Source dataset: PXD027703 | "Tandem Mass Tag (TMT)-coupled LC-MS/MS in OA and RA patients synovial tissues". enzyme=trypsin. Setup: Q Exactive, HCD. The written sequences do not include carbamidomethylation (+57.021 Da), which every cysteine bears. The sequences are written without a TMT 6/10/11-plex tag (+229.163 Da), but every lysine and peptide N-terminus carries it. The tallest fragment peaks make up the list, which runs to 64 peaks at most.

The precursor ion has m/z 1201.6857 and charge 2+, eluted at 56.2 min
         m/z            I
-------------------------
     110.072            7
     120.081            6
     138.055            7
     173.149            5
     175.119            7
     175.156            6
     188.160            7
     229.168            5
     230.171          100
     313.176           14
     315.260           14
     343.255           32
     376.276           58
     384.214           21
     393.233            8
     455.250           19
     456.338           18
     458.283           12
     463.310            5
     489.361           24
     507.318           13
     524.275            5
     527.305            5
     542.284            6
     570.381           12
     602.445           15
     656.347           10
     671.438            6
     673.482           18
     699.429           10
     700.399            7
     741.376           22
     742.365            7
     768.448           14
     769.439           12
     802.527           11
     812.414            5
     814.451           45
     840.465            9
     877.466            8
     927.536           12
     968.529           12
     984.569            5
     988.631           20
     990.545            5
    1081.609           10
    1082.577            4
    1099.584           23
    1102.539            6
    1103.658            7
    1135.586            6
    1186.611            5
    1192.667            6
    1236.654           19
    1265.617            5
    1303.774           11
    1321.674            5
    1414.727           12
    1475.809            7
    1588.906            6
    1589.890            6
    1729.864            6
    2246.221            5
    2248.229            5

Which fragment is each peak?
230.171 cleaved tag, 376.276 y1, 814.451 b5, 343.255 b1, 489.361 y2, 1099.584 b8, 988.631 y7, 673.482 y4, 456.338 b2, 602.445 y3, 315.260 a1, 927.536 b6, 570.381 b3, 1414.727 b11, 1303.774 y10, 802.527 y5, 699.429 b4, 1103.658 y8, 1475.809 y12, 1729.864 b14, 1192.667 parent-H2O 2+, 1588.906 y13, 1186.611 b9, 984.569 b7

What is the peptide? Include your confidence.
LLNEDLGDSLDSVEALLK
Conf.: high
Competing matches: none close

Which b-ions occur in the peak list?
b1, b2, b3, b4, b5, b6, b7, b8, b9, b11 and b14.

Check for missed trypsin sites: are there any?
Count: 0.

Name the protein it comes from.
Spectrin alpha chain, non-erythrocytic 1 (SPTAN1, Q13813), residues 490 to 507.

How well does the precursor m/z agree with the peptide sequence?
Calculated m/z: 1201.6752; error: +8.8 ppm.